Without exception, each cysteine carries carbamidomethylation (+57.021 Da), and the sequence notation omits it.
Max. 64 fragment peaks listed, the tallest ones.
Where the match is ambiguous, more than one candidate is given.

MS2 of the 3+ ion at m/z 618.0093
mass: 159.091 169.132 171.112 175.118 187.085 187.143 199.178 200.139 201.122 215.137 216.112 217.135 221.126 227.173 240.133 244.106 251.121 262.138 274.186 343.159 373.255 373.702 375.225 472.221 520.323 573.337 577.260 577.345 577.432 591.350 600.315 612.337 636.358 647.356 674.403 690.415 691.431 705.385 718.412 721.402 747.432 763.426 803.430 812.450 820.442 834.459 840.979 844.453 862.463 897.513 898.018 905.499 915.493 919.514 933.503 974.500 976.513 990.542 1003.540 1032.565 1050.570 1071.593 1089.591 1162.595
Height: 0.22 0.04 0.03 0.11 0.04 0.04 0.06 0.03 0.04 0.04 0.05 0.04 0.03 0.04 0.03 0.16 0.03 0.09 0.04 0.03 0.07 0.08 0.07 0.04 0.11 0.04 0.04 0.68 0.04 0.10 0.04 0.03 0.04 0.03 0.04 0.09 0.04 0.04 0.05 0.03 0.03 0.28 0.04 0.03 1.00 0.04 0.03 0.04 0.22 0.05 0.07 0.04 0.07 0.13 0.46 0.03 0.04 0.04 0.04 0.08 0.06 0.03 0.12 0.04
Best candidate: KTFTIVGDAVGWGFVVR
Probability: 99%
Alternative assignments: none in contention
Mods: none
Molecular formula: C88H134N22O22
Order not shown by the fragments: K1-I5
Annotation: 159.091: imm W, 171.112: int. AV, 175.118: y1, 187.143: int. TI-CO, 215.137: int. TI, 216.112: int. GW-CO, 244.106: int. GW, 274.186: y2, 343.159: int. VGDA, 373.255: y3, 373.702: y6-NH3 2+, 520.323: y4, 573.337: b5-H2O, 577.345: y5, 591.350: b5, 612.337: p-NH3 3+, 690.415: b6, 747.432: b7, 763.426: y6, 820.442: y7, 844.453: b8-H2O, 862.463: b8, 905.499: a9, 915.493: b9-H2O, 919.514: y8, 933.503: b9, 990.542: y9, 1032.565: b10, 1071.593: b11-H2O, 1089.591: b11, 1162.595: y11

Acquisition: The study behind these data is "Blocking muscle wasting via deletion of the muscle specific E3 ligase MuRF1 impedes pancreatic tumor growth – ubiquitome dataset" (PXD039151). The sample under study is from Mus musculus. Tibialis anterior muscles pooled per group (3-6 mice), proteins extracted and trypsin digested, diGly (K-ε-GG) peptides enriched with the PTMScan Ubiquitin Remnant Motif kit, LC-MS/MS on Orbitrap Fusion Lumos. Recorded for this sample: material: tibialis anterior muscle (pooled); extract: diGly (K-ε-GG) ubiquitin remnant peptide enrichment. Proteins were subjected to digestion with trypsin. Run on Orbitrap Fusion Lumos, fragmented with HCD.